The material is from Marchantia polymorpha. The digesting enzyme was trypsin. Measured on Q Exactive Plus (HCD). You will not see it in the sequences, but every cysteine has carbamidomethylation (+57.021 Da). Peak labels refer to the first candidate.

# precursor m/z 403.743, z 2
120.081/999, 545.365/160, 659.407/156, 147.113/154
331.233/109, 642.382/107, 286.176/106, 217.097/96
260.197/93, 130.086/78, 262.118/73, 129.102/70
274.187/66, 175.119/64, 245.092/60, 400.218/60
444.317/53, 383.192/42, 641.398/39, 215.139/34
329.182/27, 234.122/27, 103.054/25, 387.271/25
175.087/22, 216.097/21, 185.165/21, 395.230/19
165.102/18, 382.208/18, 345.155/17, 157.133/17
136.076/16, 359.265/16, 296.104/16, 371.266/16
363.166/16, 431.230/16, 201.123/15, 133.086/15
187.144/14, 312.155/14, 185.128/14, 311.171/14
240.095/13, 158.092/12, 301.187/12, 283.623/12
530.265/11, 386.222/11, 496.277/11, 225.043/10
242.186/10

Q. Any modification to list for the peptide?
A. Negative.

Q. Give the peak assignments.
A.
* 147.113 = y1 +K
* 260.197 = y2 +I
* 331.233 = y3 +A
* 444.317 = y4 +L
* 545.365 = y5 +T
* 659.407 = y6 +N
* 262.118 = b2 +FN
* 363.166 = b3 +T
* 129.102 = y1-18
* 130.086 = y1-17
* 242.186 = y2-18
* 641.398 = y6-18
* 642.382 = y6-17
* 245.092 = b2-17
* 345.155 = b3-18
* 530.265 = b5-17
* 234.122 = a2
* 395.230 = precursor-17^2
* 157.133 = int(LA-28)
* 185.128 = int(LA)
* 187.144 = int(TL-28)
* 215.139 = int(TL)
* 216.097 = int(NT)
* 286.176 = int(TLA)
* 311.171 = int(NTL-18)
* 329.182 = int(NTL)
* 400.218 = int(NTLA)
* 120.081 = imm F

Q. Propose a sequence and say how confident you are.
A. FNTLAIK
Posterior probability: 99%

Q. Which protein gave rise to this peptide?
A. 30S ribosomal protein S13, chloroplastic (Mp_1g18230, A0AAF6ARH4), residues 127 to 133 (other genes whose proteins hold it: 1).